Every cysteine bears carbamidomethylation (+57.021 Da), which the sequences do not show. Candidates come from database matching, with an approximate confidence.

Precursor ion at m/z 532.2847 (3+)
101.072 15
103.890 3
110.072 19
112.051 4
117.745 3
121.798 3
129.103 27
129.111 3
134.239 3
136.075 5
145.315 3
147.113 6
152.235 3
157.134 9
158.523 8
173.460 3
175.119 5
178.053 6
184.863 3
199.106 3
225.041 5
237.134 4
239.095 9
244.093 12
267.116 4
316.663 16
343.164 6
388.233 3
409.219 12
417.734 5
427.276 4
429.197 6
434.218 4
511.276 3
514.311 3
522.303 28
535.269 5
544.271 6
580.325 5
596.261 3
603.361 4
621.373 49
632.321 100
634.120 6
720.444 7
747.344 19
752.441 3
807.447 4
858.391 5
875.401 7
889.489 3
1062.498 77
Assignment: VHTAIVVQDPTMQR (prob. 0.99)
Molecular formula: C68H115N21O21S
Error: +1.6 ppm
Share of listed intensity explained: 56%
Protein match: Protein YdcF (ydcF, P34209)
Location: 144-157
Observed mass: 1593.832 Da
Residues whose order the peaks leave open: V1-H2, T3-A4, M12-Q13
Identified fragments: y5 632.321, b6 621.373, b5 522.303, y6 747.344, immonium H 110.072, y5^2 316.663, immonium Q 101.072, internal-QD 244.093, b4 409.219, y7 875.401, b7 720.444, y7-H2O^2 429.197, y1 175.119, y4 535.269, b2 237.134, b6-H2O 603.361, y3 434.218, internal-PT 199.106

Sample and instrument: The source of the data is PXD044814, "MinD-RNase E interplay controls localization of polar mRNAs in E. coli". Sampled organism(s): Escherichia coli. The sample: strain: chi1488 (minicell-producing); material: minicells (cell poles); extract: anti-GFP pull-down of MS2-GFP-bound RNA, on-bead tryptic digest. Proteins were subjected to digestion with trypsin. Analysis was carried out on Q Exactive Plus. Fragment peaks have been charge-reduced to 1+ wherever their charge could be determined.